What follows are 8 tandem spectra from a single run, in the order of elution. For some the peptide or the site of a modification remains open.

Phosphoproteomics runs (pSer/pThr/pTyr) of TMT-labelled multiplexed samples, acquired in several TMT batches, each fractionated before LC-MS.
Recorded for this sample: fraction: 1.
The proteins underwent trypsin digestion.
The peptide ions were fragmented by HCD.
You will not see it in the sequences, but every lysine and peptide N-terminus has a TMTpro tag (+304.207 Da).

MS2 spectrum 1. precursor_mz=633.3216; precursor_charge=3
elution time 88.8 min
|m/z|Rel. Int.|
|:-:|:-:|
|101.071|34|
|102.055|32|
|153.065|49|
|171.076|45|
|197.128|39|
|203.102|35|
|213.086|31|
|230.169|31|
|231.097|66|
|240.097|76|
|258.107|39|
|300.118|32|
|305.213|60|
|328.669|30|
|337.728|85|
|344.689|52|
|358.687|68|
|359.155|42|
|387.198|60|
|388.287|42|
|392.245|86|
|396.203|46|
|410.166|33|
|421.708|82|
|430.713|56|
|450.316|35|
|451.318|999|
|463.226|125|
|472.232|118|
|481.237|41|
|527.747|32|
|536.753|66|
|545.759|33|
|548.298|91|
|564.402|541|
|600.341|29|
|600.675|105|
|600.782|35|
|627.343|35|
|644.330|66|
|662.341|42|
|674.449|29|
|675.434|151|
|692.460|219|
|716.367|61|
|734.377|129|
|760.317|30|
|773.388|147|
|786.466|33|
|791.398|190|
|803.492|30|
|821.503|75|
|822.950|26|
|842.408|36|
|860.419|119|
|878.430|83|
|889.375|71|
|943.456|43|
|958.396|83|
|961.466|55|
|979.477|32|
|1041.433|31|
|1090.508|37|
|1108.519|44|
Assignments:
451.32  y1+ +K
564.40  y2+ +L
692.46  y3+ +Q
821.50  y4+ +E
392.25  b1+ +S
889.38  b5+
674.45  y3-H2O+
675.43  y3-NH3+
803.49  y4-H2O+
548.30  b3-H3PO4+
734.38  b4-H3PO4+
791.40  b5-H3PO4+
878.43  b6-H3PO4+
958.40  b6-H2O+
979.48  b7-H3PO4+
1108.52  b8-H3PO4+
203.10  int. TE-CO
213.09  int. TE-H2O
231.10  int. TE
240.10  int. EQ-H2O
258.11  int. EQ
359.16  int. TEQ
101.07  Q immonium
102.06  E immonium
305.21  intact tag
ID: SSS(ph)WGSTEQLK (toss-up, 60%) or SS(ph)SWGSTEQLK (toss-up, 40%)
Neutral mass: 1896.943 Da

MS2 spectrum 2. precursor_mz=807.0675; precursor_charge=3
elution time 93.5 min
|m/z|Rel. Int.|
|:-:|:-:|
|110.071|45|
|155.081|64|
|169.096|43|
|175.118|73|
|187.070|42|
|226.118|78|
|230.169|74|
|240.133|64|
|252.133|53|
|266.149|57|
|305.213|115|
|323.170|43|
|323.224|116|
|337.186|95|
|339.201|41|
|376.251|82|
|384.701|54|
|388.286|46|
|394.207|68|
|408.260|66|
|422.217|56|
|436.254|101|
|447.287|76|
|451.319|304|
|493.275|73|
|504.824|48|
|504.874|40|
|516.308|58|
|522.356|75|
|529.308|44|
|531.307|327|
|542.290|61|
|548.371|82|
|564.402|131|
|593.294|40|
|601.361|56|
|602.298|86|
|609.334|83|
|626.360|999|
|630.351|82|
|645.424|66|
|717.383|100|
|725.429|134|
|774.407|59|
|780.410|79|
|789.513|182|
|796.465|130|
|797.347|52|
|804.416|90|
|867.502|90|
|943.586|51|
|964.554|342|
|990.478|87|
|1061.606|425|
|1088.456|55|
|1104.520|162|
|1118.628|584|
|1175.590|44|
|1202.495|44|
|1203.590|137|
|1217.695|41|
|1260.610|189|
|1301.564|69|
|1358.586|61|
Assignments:
175.12  y1+ +R
529.31  y5+
626.36  y6+ +P
725.43  y7+ +V
796.47  y8+ +A
867.50  y9+ +A
964.55  y10+ +P
1061.61  y11+ +P
531.31  y11++
1118.63  y12+ +G
1217.70  y13+ +V
376.25  b1+ +A
447.29  b2+ +A
1088.46  b9+
1202.50  b10+ +N
1301.56  b11+ +V
1358.59  b12+ +G
609.33  y6-NH3+
516.31  b3-H3PO4+
630.35  b5-H3PO4+
717.38  b6-H3PO4+
797.35  b6-H2O+
804.42  b7-H3PO4+
990.48  b9-H3PO4+
1104.52  b10-H3PO4+
1203.59  b11-H3PO4+
1260.61  b12-H3PO4+
774.41  parent-H3PO4+++
155.08  int. GP
169.10  int. PA
187.07  int. GE
240.13  int. PAA
252.13  int. GPP
266.15  int. PPA
323.17  int. GPPA
337.19  int. PPAA
339.20  int. PAAV
436.25  int. PPAAV
493.28  int. PAAVPG
305.21  intact tag
ID: AAS(ph)GGSSGENVGPPAAVPGPLSR (very likely, 95%)
PTMs: phosphorylation on S3; Neutral mass: 2418.181 Da; Order taken from the database: S3-E9, G19-S22

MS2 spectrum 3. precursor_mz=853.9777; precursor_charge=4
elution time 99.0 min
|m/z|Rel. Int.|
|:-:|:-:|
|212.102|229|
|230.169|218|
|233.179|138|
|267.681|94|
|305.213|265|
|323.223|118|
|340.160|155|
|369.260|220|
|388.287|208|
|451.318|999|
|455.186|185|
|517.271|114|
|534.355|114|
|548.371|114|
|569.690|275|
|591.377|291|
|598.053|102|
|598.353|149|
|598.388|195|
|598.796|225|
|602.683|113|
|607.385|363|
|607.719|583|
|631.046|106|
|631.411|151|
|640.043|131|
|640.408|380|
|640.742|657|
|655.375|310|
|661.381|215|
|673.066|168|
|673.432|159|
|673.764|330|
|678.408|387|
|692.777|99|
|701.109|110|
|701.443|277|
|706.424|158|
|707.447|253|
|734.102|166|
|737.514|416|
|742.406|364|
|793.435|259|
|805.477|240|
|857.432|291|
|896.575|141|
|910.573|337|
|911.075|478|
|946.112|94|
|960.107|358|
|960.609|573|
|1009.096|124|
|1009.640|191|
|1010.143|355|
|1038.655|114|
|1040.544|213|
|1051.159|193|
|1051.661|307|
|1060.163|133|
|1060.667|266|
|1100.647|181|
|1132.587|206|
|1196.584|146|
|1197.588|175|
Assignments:
451.32  y1+ +K
598.35  y2+ +M(ox)
655.38  y3+ +G
742.41  y4+ +S
857.43  y5+ +D
1196.58  y8+ +PNQ
598.80  y8++
737.51  b1+ +K
369.26  b1++
640.04  b8+++
1009.10  b9++ +V
673.07  b9+++
534.36  y2-CH4SO+
591.38  y3-CH4SO+
678.41  y4-CH4SO+
793.44  y5-CH4SO+
1132.59  y8-CH4SO+
910.57  b8-H3PO4++
960.11  b9-H3PO4++
1009.64  b10-H3PO4++
1060.16  b11-H3PO4++
1100.65  b11-NH3++
340.16  int. PNQ
455.19  int. PNQD
305.21  intact tag
911.08  b8-H3PO4++ M+1
960.61  b9-H3PO4++ M+1
1010.14  b10-H3PO4++ M+1
1060.67  b11-H3PO4++ M+1
1197.59  y8+ M+1
ID: KPKLS(ph)EEIVVTPNQDSGM(ox)K (very likely, 90%)
PTMs: phosphorylation on S5 and oxidation on M18; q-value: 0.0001; Neutral mass: 3411.882 Da; Order taken from the database: P2-I8, V10-T11, P12-Q14

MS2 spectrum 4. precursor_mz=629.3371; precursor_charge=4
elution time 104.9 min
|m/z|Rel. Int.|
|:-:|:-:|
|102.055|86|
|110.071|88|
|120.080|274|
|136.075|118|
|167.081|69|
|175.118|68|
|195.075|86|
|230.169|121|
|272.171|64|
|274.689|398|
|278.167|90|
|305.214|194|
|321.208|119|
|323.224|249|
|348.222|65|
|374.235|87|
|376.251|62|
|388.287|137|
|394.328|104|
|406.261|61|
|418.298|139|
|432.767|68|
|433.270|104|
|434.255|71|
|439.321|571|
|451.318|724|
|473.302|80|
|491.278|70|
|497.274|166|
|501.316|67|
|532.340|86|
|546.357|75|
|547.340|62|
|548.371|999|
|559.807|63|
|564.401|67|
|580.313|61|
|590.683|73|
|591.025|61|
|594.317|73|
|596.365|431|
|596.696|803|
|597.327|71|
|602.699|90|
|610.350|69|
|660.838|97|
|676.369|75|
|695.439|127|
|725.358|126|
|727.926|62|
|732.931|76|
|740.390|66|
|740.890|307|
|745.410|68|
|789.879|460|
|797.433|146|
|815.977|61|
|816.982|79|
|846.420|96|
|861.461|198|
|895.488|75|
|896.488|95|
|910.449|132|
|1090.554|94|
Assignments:
451.32  y1+ +K
548.37  y2+ +P
274.69  y2++
695.44  y3+ +F
348.22  y3++
610.35  y10+++
559.81  b4++
660.84  b6++ +SD
725.36  b7++ +E
789.88  b8++ +E
846.42  b9++ +L
910.45  b10++ +Q
473.30  b2-H3PO4+
594.32  b5-H2O++
676.37  b7-H3PO4++
740.89  b8-H3PO4++
797.43  b9-H3PO4++
861.46  b10-H3PO4++
102.06  E immonium
120.08  F immonium
305.21  intact tag
ID: S(ph)VDKSDEELQFPK (near certain, 98%)
PTMs: phosphorylation on S1; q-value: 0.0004; Neutral mass: 2513.319 Da; Order taken from the database: S1-D3, S5-D6

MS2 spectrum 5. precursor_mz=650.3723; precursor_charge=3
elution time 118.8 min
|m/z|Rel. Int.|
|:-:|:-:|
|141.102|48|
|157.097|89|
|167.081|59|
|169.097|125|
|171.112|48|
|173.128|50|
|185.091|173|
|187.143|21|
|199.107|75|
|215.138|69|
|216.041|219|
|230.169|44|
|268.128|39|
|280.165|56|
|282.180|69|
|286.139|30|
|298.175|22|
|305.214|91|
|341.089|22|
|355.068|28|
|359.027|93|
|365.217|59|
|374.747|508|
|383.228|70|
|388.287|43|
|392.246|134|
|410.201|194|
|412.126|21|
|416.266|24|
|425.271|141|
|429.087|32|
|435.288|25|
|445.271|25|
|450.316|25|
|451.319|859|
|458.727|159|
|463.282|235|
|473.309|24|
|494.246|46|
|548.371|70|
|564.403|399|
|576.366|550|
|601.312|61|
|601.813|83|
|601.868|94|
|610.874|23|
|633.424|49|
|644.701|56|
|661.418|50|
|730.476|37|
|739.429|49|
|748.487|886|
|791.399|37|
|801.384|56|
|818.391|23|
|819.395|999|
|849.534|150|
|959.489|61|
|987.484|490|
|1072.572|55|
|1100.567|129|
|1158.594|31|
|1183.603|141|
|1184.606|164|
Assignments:
451.32  y1+ +K
564.40  y2+ +I
748.49  y4+ +PS
374.75  y4++
849.53  y5+ +T
425.27  y5++
392.25  b1+ +S
463.28  b2+ +A
576.37  b3+ +L
819.40  b4+ +Y(ph)
987.48  b6+ +PA
1100.57  b7+ +L
633.42  y3-H2O+
730.48  y4-H2O+
416.27  y5-H2O++
445.27  b2-H2O+
801.38  b4-H2O+
1183.60  b8-H2O+
435.29  a2+
548.37  a3+
791.40  a4+
959.49  a6+
1072.57  a7+
141.10  int. PA-CO
157.10  int. PS-CO
167.08  int. PS-H2O
169.10  int. PA
171.11  int. TP-CO
185.09  int. PS
187.14  int. LT-CO
199.11  int. TP
215.14  int. LT
268.13  int. TPS-H2O
280.17  int. PSI-H2O
282.18  int. PAL
286.14  int. TPS
298.18  int. PSI
341.09  int. Y(ph)P
383.23  int. PALT
412.13  int. Y(ph)PA
216.04  Y(ph) immonium
305.21  intact tag
1184.61  b8-H2O+ M+1
ID: SALY(ph)PALTPSIK (near certain, 99%)
PTMs: phosphorylation on Y4; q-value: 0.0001; Neutral mass: 1948.095 Da; Order taken from the database: P5-A6, P9-S10

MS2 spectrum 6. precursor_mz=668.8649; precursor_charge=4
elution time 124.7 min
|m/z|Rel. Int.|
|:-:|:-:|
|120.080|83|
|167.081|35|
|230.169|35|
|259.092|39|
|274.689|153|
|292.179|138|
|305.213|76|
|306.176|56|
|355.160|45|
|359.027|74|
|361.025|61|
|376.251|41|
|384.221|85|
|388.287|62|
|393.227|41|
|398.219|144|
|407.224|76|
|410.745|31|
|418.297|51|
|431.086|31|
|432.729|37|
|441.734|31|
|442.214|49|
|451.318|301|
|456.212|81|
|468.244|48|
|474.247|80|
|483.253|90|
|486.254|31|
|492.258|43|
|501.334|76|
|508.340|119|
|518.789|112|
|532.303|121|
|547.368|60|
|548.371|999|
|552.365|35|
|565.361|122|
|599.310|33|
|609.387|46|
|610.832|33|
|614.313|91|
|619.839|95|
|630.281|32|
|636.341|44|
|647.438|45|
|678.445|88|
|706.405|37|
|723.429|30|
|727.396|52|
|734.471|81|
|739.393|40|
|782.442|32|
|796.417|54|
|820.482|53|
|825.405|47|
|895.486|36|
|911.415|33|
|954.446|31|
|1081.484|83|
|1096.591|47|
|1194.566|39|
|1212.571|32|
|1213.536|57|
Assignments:
451.32  y1+ +K
548.37  y2+ +P
274.69  y2++
647.44  y3+ +V
734.47  y4+ +S
376.25  b1+ +A
630.28  b3+ +SS(ph)
911.42  b6+ +PPS
1212.57  b9+ +STI
532.30  b3-H3PO4+
1081.48  b8-H2O+
1194.57  b9-H2O+
486.25  int. PSSTI
614.31  int. PSTSLQ
305.21  intact tag
ID: ASS(ph)PPSSTIPSTSLQLSVPK (likely, 75%) or AS(ph)SPPSSTIPSTSLQLSVPK (long shot, 10%)
Neutral mass: 2671.430 Da

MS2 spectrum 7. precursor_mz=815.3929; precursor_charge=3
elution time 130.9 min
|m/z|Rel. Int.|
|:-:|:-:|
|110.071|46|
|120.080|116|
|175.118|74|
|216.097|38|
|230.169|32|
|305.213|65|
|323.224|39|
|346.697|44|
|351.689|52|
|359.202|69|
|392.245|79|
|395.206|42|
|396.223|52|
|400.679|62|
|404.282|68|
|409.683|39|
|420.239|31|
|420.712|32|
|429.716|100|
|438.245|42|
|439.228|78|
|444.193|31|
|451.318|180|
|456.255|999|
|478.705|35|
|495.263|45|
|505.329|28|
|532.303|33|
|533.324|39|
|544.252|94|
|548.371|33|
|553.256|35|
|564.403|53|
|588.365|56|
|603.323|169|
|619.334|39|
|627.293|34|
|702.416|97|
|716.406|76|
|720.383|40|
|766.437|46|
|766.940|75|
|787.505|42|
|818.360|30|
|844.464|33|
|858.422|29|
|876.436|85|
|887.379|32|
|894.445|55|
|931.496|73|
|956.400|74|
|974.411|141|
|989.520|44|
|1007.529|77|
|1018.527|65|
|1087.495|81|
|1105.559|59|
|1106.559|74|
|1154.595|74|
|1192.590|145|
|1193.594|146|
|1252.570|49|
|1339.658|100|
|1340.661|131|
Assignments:
175.12  y1+ +R
359.20  y3+ +PS
456.26  y4+ +P
603.32  y5+ +F
716.41  y6+ +L
844.46  y7+ +Q
931.50  y8+ +S
1018.53  y9+ +S
1105.56  y10+ +S
1192.59  y11+ +S
1339.66  y12+ +F
392.25  b1+ +S
818.36  b5+
1252.57  b9+
438.25  y4-H2O+
439.23  y4-NH3+
532.30  b3-H3PO4+
619.33  b4-H3PO4+
720.38  b5-H3PO4+
887.38  b6-H2O+
894.45  b7-H3PO4+
974.41  b7-H2O+
1007.53  b8-H3PO4+
1087.50  b8-H2O+
1154.60  b9-H3PO4+
216.10  int. SQ
120.08  F immonium
305.21  intact tag
1106.56  y10+ M+1
1193.59  y11+ M+1
1340.66  y12+ M+1
ID: SAS(ph)STSSLFSSSSQLFPPSR (likely, 70%) or SASS(ph)TSSLFSSSSQLFPPSR (long shot, 20%)
Neutral mass: 2443.157 Da

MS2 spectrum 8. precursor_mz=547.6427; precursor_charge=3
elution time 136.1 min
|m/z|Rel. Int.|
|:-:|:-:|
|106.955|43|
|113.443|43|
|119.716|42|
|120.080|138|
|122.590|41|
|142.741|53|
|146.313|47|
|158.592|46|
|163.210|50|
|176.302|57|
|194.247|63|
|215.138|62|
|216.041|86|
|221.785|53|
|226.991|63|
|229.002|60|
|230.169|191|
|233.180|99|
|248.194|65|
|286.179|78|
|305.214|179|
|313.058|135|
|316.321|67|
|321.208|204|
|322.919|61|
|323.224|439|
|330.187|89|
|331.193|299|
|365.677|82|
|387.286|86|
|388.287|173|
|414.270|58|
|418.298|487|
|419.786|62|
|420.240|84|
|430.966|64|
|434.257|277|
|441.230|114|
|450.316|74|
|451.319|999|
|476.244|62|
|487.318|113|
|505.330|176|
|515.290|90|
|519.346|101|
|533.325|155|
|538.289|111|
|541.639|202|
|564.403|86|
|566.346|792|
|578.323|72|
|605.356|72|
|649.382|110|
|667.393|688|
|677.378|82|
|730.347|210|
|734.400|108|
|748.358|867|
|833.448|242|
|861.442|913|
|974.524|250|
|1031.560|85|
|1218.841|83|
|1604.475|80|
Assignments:
451.32  y1+ +K
566.35  y2+ +D
667.39  y3+ +T
418.30  b1+ +I
505.33  b2+ +S
748.36  b3+ +Y(ph)
861.44  b4+ +L
974.52  b5+ +L
649.38  y3-H2O+
487.32  b2-H2O+
730.35  b3-H2O+
833.45  a4+
541.64  parent-H2O+++
215.14  int. LT
216.04  Y(ph) immonium
305.21  intact tag
ID: ISY(ph)LLTDK (near certain, 98%)
PTMs: phosphorylation on Y3; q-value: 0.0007; Neutral mass: 1639.906 Da; Order taken from the database: none